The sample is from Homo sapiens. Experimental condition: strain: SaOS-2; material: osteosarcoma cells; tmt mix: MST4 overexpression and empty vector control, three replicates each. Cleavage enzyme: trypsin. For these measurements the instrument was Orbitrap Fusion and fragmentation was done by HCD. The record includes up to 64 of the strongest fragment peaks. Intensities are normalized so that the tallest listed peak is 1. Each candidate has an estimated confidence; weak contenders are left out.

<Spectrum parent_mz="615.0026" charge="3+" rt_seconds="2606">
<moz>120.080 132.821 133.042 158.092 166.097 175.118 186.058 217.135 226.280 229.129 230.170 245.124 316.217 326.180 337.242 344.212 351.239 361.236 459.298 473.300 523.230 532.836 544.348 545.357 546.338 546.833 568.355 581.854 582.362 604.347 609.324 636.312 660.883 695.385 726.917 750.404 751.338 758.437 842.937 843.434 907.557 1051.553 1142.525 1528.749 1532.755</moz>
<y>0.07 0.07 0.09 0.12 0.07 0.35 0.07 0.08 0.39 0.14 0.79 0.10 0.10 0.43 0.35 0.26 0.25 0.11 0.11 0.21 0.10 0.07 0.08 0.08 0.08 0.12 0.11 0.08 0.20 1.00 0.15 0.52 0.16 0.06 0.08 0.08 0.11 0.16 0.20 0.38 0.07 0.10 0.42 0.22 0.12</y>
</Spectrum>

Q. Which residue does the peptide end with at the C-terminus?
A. Arginine, symbol R.

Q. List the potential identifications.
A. (+229.16)-NK(+229.16)PFFDIC(+57.02)TSR [high, 99%]

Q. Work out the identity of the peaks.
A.
- 120.080: immonium F
- 133.042: immonium C(cam)
- 158.092: y1-NH3+
- 175.118: y1+
- 230.170: intact tag
- 245.124: y2-NH3+
- 316.217: a1+
- 344.212: b1+
- 351.239: b2++
- 473.300: b4++
- 523.230: y4+
- 546.833: b5++
- 604.347: b6++
- 609.324: precursor-NH3+++
- 636.312: y5+
- 660.883: b7++
- 750.404: y10++
- 751.338: y6+
- 1142.525: y9+

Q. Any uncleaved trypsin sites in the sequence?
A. Zero missed sites.

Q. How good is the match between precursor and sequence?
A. Theory gives m/z 615.0027; the error is then -0.2 ppm.